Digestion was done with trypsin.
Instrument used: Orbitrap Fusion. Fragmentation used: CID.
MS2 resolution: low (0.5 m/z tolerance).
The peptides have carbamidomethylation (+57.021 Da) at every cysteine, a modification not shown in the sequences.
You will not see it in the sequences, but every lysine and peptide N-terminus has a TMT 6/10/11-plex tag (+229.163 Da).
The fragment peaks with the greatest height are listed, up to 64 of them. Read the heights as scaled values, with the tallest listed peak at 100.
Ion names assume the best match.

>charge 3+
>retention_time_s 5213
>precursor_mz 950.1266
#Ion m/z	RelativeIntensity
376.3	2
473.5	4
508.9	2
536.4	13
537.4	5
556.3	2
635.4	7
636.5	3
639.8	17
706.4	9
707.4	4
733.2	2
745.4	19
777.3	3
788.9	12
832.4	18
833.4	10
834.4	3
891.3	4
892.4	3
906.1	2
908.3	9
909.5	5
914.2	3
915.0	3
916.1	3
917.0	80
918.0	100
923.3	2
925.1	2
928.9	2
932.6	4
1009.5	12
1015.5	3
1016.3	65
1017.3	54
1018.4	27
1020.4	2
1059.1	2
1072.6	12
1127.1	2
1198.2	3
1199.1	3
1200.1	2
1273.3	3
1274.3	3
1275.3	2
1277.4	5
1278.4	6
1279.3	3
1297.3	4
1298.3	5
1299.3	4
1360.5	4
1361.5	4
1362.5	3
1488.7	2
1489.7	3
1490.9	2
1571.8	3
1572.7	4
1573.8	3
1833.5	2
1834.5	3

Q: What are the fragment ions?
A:
917.0	y14++
1016.3	b7
832.4	b5
536.4	y2
833.4	b5 M+1
908.3	y14-H2O++ or y14-NH3++
706.4	y4
635.4	y3
537.4	y2 M+1
707.4	y4 M+1
1360.5	b10
891.3	y6
636.5	y3 M+1
915.0	b14++
1571.8	b12
376.3	y1
1488.7	y11
733.2	b4
1020.4	y7

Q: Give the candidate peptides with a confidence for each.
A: NCQTVLAPCSPNPCENAAVCK (99%)

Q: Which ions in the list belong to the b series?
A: b4, b5, b7, b10, b12 and b14.

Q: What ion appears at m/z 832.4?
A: Ion: b5. m/z: 832.4. Corresponds to the first 5 residues (NCQTV), charge 1+.

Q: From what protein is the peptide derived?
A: Neurogenic locus notch homolog protein 2 (NOTCH2, Q04721), residues 829 to 849.

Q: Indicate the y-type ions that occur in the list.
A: y1, y2, y3, y4, y6, y7, y11 and y14.